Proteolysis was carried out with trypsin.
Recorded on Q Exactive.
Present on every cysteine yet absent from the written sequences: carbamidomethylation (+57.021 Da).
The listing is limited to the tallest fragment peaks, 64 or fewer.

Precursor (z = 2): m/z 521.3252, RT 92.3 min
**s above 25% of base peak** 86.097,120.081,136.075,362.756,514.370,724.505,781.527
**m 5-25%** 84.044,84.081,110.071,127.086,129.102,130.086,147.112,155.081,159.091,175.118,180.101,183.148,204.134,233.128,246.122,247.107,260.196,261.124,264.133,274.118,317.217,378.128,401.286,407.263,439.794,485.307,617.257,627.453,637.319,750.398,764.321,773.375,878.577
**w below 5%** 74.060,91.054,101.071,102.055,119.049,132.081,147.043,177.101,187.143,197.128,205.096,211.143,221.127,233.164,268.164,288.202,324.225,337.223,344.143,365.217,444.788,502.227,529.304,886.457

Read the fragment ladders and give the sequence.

With a charge of 2+, the precursor at m/z 521.3252 amounts to 1040.636 Da as a neutral molecule.

y series, C-terminal residue first, counted from water plus a proton (19.018):
y1 175.118: +156.100 = R
y2 288.202: +113.084 = L/I
y3 401.286: +113.084 = L/I
y4 514.370: +113.084 = L/I
y5 627.453: +113.083 = L/I
y6 724.505: +97.052 = P
y7 781.527: +57.022 = G
y8 878.577: +97.050 = P
From the last y ion up to MH+: 163.07 = Y

The matched peptide is YPGPILLIR, calculated mass 1040.638 Da. The ladders do not distinguish L from I.

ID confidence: near certain
Peak labels: immonium L/I 86.097, y7 781.527, immonium Y 136.075, y4 514.370, y6 724.505, y6^2+ 362.756, y8^2+ 439.794, y1 175.118, y8 878.577, int(PG) 155.081, y5 627.453, a2 233.128, int(PI-CO) 183.148, b2 261.124, int(PG-CO) 127.086, y3 401.286, int(GPI) 268.164, y2 288.202, int(PI) 211.143, int(PGPI) 365.217, int(PIL) 324.225